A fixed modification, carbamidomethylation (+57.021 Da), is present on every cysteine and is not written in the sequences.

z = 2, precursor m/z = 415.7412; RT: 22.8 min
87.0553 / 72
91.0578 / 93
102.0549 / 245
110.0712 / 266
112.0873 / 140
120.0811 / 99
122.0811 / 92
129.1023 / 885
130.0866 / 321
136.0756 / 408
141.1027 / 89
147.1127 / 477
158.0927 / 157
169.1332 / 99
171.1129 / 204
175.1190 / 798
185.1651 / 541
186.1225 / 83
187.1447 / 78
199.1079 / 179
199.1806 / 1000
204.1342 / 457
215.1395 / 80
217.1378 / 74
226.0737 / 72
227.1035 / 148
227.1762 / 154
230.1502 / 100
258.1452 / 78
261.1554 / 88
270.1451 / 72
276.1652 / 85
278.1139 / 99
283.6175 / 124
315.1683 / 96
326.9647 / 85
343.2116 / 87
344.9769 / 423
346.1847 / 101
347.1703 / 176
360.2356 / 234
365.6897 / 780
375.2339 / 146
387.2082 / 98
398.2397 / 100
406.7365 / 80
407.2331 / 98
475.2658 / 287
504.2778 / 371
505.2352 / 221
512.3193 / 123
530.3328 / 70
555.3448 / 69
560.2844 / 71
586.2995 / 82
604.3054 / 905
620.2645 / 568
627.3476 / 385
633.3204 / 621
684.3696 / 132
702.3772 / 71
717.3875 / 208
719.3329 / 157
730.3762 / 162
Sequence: LLREN(deam)GK - tentative; ILREN(deam)GK - tentative
Peak annotations, taking the likeliest candidate: 147.1127: y1 +K | 204.1342: y2 +G | 604.3054: y5 +REN(deam) | 717.3875: y6 +L | 227.1762: b2 +LL | 512.3193: b4 +RE | 627.3476: b5 +N(deam) | 684.3696: b6 +G | 129.1023: y1-H2O | 130.0866: y1-NH3 | 186.1225: y2-H2O | 586.2995: y5-H2O | 199.1806: a2 | 406.7365: p-H2O²⁺ | 102.0549: imm(E) | 112.0873: imm(R-NH3)

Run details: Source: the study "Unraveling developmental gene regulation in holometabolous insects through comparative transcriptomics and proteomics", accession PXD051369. The sample was prepared from Bombyx mori. The peptides come from proteins digested with trypsin. Fragmentation was carried out by HCD, with Orbitrap Exploris 480 as the instrument.